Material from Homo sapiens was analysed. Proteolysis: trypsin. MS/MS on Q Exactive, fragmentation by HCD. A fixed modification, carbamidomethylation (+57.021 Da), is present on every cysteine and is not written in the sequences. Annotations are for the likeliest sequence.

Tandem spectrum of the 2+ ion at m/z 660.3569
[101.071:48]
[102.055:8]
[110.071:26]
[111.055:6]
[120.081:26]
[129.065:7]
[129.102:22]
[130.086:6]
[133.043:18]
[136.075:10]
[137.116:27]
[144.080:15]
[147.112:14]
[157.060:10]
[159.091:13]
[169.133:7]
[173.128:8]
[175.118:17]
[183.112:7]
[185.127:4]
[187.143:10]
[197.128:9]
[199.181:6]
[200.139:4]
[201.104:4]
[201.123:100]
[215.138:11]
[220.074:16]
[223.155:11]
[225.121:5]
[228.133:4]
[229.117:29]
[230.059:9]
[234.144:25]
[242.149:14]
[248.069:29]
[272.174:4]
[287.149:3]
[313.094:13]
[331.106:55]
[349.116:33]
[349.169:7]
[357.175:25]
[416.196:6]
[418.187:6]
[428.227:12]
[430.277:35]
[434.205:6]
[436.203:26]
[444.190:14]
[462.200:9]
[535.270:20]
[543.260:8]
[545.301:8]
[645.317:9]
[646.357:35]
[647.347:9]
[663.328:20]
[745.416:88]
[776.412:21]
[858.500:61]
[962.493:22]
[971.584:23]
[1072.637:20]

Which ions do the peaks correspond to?
133.043 = a1, 175.118 = y1, 220.074 = a2, 230.059 = b2-H2O, 248.069 = b2, 331.106 = b3-H2O, 349.116 = b3, 430.277 = y4, 434.205 = a4, 444.190 = b4-H2O, 462.200 = b4, 545.301 = y5, 745.416 = y7, 858.500 = y8, 971.584 = y9, 1072.637 = y10

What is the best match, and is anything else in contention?
CSTLIVTDLAAR, very likely, 90%

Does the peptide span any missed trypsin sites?
Missed sites: 0.

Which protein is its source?
ATP-dependent RNA helicase DDX54 (DDX54, Q8TDD1), residues 389 to 400.

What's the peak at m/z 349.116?
Ion b3 is the peak at m/z 349.116: the first 3 residues (CST), charge 1+.